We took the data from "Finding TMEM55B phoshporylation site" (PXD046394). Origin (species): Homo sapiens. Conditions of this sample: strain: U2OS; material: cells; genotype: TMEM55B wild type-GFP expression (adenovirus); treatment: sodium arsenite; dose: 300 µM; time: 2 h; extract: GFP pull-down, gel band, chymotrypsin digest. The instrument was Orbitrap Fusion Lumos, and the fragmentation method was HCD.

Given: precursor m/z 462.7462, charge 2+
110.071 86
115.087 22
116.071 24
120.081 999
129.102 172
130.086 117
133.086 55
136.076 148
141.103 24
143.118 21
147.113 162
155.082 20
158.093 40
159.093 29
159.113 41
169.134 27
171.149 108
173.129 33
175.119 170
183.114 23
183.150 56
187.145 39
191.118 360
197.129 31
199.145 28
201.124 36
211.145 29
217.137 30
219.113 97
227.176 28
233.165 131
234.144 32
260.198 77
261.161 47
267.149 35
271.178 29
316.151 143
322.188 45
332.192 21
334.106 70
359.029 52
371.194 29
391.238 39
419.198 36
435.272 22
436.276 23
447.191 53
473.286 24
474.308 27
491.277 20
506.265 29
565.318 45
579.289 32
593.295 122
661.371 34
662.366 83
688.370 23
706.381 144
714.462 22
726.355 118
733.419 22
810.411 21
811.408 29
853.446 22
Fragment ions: 120.08 = imm. F, 129.10 = y1-H2O, 130.09 = y1-NH3, 147.11 = y1, 173.13 = internal-LS-CO, 183.11 = internal-LS-H2O, 191.12 = a2, 201.12 = internal-LS, 219.11 = b2, 233.17 = internal-FL-CO, 260.20 = y2, 261.16 = internal-FL, 316.15 = internal-LSD, 334.11 = internal-SDM, 391.24 = y3, 447.19 = internal-LSDM, 506.27 = y4, 593.30 = y5, 688.37 = y6-H2O, 706.38 = y6, 853.45 = y7
Hits:
- AFLSDMIK | confident
Molecular formula: C42H69N9O12S; Monoisotopic mass: 923.4786 Da; Precursor error: -0.9 ppm; Explained intensity: 61%; Bonds covered: 7 of 7; Protein match: Lipopolysaccharide-responsive and beige-like anchor protein (LRBA, P50851); Precursor neutral mass: 923.478 Da; Residues the ladder does not order: none